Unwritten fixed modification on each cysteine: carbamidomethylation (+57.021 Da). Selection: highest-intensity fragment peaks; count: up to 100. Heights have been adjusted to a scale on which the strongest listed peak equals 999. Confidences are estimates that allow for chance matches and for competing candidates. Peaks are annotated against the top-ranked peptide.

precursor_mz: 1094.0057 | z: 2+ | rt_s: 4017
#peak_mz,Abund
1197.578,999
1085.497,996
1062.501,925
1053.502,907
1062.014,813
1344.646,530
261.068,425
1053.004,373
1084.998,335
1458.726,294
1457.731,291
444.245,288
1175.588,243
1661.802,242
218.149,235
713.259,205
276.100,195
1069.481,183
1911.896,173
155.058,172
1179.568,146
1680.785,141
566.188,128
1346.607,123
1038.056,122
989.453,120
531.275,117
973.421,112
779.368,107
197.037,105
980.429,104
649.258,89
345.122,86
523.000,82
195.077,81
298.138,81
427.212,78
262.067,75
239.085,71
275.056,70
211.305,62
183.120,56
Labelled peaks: none made
Best hit: no confident match

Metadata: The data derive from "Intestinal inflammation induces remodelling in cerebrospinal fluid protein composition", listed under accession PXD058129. Material from Mus musculus was analysed. Conditions of this sample: material: cerebrospinal fluid; extract: ENRICH-iST bead enrichment. Protease: trypsin. For these measurements the instrument was Q Exactive.